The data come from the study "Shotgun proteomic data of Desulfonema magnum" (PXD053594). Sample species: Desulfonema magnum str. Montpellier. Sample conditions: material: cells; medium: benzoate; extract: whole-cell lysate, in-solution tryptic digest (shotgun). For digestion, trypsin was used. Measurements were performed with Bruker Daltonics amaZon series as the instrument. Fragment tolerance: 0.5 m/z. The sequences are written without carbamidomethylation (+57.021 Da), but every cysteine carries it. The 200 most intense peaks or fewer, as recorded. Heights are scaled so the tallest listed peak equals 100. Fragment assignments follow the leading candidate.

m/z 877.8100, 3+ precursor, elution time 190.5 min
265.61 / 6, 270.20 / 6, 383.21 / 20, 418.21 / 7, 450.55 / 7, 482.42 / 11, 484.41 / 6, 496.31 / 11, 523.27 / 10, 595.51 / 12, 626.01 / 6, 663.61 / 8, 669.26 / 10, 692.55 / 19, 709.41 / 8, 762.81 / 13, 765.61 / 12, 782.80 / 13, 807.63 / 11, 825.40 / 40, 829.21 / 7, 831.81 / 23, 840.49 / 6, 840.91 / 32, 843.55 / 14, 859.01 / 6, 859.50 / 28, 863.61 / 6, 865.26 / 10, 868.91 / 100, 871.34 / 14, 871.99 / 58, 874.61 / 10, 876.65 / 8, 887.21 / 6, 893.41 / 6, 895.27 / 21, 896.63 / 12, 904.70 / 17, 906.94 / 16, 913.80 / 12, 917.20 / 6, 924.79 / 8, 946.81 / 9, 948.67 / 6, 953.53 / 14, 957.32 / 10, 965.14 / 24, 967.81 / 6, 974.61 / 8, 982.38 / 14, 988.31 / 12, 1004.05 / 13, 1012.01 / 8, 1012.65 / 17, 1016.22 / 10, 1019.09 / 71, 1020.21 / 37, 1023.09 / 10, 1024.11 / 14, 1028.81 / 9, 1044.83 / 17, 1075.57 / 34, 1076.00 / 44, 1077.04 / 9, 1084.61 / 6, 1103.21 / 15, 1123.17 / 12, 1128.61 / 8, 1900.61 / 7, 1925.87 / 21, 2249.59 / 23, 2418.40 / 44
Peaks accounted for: 868.91 is y16²⁺, 1019.09 is y18²⁺, 871.99 is precursor-H2O³⁺, 1076.00 is y19²⁺, 825.40 is y15²⁺, 840.91 is b16²⁺, 831.81 is b16-H2O²⁺ or b16-NH3²⁺, 895.27 is b8, 383.21 is b4, 982.38 is b9, 595.51 is b6, 482.42 is b5, 1023.09 is b19²⁺, 1128.61 is b21²⁺, 709.41 is b7, 270.20 is b3
What it could be: {"VIGLVLNWSPVEMAGLHIDPLAMR": "90%"}
Monoisotopic mass: 2630.4077 Da
Bond coverage: 10 of 23
Protein: Thiamine thiazole synthase (thiG, A0A975GSP4)
Position in protein: 137-160
Organism: Desulfonema magnum
Residues whose order the peaks leave open: V1-G3, P10-L16, H17-D19, P20-L21, A22-R24